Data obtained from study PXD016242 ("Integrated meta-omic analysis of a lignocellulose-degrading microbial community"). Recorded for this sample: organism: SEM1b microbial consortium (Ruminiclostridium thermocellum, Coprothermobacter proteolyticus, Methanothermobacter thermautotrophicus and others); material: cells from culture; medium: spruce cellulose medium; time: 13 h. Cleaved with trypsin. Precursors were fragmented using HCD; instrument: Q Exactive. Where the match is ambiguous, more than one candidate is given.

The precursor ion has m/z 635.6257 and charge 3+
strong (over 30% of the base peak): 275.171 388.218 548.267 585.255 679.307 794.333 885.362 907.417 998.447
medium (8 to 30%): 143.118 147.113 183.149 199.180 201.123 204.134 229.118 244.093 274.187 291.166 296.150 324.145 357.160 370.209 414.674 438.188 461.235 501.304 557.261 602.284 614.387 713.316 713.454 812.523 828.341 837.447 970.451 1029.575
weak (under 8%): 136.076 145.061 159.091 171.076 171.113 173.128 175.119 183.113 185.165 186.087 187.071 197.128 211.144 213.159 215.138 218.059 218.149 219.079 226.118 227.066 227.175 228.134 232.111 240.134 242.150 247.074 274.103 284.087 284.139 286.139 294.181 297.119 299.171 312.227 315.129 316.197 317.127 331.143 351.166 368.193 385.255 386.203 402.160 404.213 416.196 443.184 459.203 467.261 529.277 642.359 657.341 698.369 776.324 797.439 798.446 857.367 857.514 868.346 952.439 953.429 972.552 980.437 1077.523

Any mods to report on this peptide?
No reportable modification.

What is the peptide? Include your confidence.
HWGGFQDGLIDMSGEGAK 0.99

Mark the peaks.
147.113 = y1, 218.149 = y2, 275.171 = y3, 404.213 = y4, 461.235 = y5, 548.267 = y6, 679.307 = y7, 794.333 = y8, 907.417 = y9, 1077.523 = y11, 324.145 = b2, 438.188 = b4, 585.255 = b5, 713.316 = b6, 357.160 = b6^2+, 828.341 = b7, 414.674 = b7^2+, 885.362 = b8, 443.184 = b8^2+, 998.447 = b9, 201.123 = y2-NH3, 386.203 = y4-H2O, 776.324 = y8-H2O, 980.437 = b9-H2O, 296.150 = a2, 557.261 = a5, 857.367 = a8, 970.451 = a9, 143.118 = GL-CO internal, 145.061 = SG internal, 171.113 = GL internal, 187.071 = GE internal, 199.180 = LI-CO internal, 219.079 = MS internal, 227.175 = LI internal, 229.118 = ID internal, 244.093 = QD internal, 247.074 = DM internal, 274.103 = SGE internal, 286.139 = DGL internal, 315.129 = GEGA internal, 159.091 = Imm-W

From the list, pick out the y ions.
y1, y2, y3, y4, y5, y6, y7, y8, y9 and y11.